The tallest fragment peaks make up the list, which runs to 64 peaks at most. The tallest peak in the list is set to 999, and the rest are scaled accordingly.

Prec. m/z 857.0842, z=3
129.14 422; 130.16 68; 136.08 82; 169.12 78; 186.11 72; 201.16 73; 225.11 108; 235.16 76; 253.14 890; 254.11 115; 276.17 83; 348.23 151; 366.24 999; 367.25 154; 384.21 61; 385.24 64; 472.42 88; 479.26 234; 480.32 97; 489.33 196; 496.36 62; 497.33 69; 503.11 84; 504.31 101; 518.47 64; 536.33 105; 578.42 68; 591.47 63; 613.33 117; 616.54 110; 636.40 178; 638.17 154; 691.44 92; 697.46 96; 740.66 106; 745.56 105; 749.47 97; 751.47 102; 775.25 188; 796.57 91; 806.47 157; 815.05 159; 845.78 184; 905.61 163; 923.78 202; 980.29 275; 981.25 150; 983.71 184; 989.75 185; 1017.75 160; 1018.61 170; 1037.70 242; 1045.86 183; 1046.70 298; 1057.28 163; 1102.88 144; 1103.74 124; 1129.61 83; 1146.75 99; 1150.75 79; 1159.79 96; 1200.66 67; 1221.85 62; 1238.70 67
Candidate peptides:
* DHLIGPNDNDFGKYSFLFKDLN [99%]
Modifications: none
Bonds covered: 11 of 21
Protein's organism: Homo sapiens
Observed mass: 2568.231 Da
Labelled peaks:
136.08,imm(Y)
225.11,a2
235.16,b2-H2O
253.14,b2
348.23,b3-H2O
366.24,b3
367.25,b3+i
479.26,b4
480.32,b4+i
489.33,y4
518.47,b5-H2O
536.33,b5
636.40,y5
638.17,y10^2
749.47,y6
983.71,y8
1017.75,y17^2
1102.88,y19^2
1129.61,y9-NH3
1146.75,y9
1238.70,b11

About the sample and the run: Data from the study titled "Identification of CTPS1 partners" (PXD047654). Material from Homo sapiens was analysed. The protease used was trypsin. The fragmentation method was HCD, and the measurements were made on Orbitrap Fusion. Fragment tolerance: 0.5 m/z.